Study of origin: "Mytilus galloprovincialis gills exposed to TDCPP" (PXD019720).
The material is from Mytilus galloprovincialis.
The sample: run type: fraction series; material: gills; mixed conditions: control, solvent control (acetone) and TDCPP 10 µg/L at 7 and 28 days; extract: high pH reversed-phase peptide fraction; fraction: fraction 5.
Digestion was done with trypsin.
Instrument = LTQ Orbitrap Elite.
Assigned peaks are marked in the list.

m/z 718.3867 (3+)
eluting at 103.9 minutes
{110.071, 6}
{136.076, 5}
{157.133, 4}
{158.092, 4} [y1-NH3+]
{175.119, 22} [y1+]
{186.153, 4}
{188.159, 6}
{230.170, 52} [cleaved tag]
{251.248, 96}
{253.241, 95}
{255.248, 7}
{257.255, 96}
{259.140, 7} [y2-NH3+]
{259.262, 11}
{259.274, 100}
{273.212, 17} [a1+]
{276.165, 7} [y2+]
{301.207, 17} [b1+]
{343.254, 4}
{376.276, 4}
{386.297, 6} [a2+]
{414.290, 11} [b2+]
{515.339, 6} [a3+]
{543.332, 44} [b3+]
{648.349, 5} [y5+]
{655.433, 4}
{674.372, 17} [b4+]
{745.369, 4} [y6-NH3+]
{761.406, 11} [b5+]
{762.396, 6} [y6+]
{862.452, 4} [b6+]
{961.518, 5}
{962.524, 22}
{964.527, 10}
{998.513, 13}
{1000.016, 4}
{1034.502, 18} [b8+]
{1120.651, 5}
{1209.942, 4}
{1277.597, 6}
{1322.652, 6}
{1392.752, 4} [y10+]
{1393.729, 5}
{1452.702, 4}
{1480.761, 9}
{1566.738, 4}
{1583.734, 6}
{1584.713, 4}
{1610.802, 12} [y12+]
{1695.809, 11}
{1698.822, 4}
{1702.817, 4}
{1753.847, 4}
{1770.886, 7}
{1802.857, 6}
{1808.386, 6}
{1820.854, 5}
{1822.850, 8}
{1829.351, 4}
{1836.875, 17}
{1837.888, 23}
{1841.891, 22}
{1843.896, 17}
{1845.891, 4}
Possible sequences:
#1 [TMT6plex]-ALEMSTGDK[TMT6plex]NC[Carbamidomethyl]LVTR, probability 0.99
Modifications: a TMT 6/10/11-plex tag on the N-terminus, a TMT 6/10/11-plex tag on K9 and carbamidomethylation on C11 | Calculated mass: 2152.1386 Da | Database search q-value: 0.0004 | Protein's organism: Mytilus galloprovincialis